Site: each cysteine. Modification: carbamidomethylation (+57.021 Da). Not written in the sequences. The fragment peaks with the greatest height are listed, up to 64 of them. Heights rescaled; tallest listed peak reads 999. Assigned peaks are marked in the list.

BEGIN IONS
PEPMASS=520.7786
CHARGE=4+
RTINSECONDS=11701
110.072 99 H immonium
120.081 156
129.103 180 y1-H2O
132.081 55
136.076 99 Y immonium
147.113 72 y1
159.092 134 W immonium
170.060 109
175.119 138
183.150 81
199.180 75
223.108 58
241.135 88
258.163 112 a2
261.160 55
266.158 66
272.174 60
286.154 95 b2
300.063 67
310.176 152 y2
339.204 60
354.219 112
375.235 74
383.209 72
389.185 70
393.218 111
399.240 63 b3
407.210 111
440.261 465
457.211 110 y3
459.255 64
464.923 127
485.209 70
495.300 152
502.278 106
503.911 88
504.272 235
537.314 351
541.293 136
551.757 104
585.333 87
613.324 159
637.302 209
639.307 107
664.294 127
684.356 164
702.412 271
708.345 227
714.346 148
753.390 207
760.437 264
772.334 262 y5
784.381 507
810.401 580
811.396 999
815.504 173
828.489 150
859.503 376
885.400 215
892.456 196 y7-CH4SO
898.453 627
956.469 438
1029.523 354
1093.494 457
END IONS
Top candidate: WVILPIQHHAIWEM(ox)YK (confidence 99%)
PTMs: oxidation on M14 | Elemental formula: C101H146N24O22S | Calculated mass: 2079.0764 Da | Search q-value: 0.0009 | Organism: Toxoplasma gondii | Measured neutral mass: 2079.085 Da | Order not shown by the fragments: W1-V2, L4-I11, W12-E13

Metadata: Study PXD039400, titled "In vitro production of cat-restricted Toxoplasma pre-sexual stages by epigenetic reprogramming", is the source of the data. Species listed for the study: Homo sapiens and Toxoplasma gondii RH. Conditions of this sample: strain: RH AP2XII-1 mAID / AP2XI-2 mAID; material: infected human foreskin fibroblast cells; genotype: AP2XII-1 and AP2XI-2 conditional double knockdown (auxin-inducible degron); treatment: indole-3-acetic acid (AP2 depletion); time: 48 h; medium: DMEM with 10% fetal bovine serum. Digested with trypsin. What were the spectra measured on? Q Exactive HF.